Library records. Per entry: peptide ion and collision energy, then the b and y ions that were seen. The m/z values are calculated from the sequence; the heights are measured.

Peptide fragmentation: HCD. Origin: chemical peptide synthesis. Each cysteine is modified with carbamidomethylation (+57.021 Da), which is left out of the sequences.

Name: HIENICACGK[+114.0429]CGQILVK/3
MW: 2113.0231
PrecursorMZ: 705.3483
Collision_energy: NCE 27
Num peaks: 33
147.113 62 y1
246.181 41 y2
251.150 49 b2
359.265 43 y3
384.179 9 b6^2
419.697 7 b7^2
472.349 15 y4
494.236 37 b4
530.303 14 y8^2
558.813 18 y9^2
607.320 71 b5
638.829 27 y10^2
649.292 16 b10^2
657.429 34 y6
674.347 14 y11^2
754.363 29 y12^2
767.350 57 b6
810.905 14 y13^2
817.460 100 y7
821.848 28 b13^2
838.388 60 b7
867.926 12 y14^2
878.390 36 b14^2
932.447 56 y15^2
934.932 28 b15^2
984.466 18 b16^2
988.989 29 y16^2
998.418 45 b8
1055.440 27 b9
1059.598 18 y8
1116.619 58 y9
1276.650 29 y10
1347.687 15 y11

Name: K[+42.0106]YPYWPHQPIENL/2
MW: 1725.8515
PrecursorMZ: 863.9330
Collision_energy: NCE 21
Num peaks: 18
246.145 5 y2
334.176 70 b2
375.187 3 y3
585.324 13 y5
594.292 11 b4
676.843 2 b10^2
697.349 92 y11^2
741.364 12 b11^2
778.880 12 y12^2
780.372 26 b5
798.386 16 b12^2
947.495 37 y8
1133.574 18 y9
1142.542 11 b8
1296.637 3 y10
1352.679 8 b10
1393.690 100 y11
1481.721 6 b11

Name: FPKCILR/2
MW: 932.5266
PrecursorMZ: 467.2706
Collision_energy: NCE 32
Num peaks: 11
175.119 11 y1
245.128 8 b2
288.203 4 y2
345.210 24 y5^2
373.223 1 b3
393.736 100 y6^2
401.287 7 y3
561.318 56 y4
689.413 48 y5
759.422 1 b6
786.465 20 y6